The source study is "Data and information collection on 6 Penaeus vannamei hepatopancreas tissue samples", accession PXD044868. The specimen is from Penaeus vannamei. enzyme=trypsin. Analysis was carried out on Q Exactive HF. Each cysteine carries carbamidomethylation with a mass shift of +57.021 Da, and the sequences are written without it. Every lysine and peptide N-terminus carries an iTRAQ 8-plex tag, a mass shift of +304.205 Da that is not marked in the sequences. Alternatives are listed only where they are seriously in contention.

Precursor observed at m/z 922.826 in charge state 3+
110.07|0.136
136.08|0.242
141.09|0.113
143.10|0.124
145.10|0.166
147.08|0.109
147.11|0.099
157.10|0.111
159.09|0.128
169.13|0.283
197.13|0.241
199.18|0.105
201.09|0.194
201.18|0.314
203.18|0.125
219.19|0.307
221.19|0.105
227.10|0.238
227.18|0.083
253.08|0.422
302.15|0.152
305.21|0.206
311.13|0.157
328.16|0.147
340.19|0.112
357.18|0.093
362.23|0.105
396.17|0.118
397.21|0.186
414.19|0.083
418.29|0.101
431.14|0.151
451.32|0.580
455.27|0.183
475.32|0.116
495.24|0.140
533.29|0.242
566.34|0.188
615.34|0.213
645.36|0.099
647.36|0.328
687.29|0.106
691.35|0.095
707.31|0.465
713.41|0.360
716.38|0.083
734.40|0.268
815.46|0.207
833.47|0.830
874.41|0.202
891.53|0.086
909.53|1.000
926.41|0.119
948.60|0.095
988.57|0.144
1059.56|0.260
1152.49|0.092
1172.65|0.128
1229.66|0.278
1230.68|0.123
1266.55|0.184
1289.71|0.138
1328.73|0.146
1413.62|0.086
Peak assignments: y1 at 451.32, y2 at 566.34, y3 at 713.41, y5 at 909.53, y5++ at 455.27, b2 at 475.32, b4 at 647.36, b5 at 734.40, b6 at 833.47, b8 at 1059.56, b9 at 1172.65, b10 at 1229.66, b11 at 1328.73, y5-H2O at 891.53, b5-H2O at 716.38, b6-H2O at 815.46, int(GV) at 157.10, int(VP-CO) at 169.13, int(VP) at 197.13, int(AE) at 201.09, int(PE) at 227.10, int(GVAE) at 357.18, int(PELG) at 397.21, int(AEN(deam)D) at 431.14
Rank 1: GLGN(deam)SVPELGVAEN(deam)DVPVFDK
Conf.: 0.70
Other possibilities: GLGN(deam)SVPELGVAENDVPVFDK picked at isotope +1 0.30
The extra dalton could be deamidation or an isotope peak.
Source protein: Isochorismatase domain-containing protein 1 (C7M84_021126, A0A423SAB7)
Protein positions: 67-87
Measured neutral mass: 2765.456 Da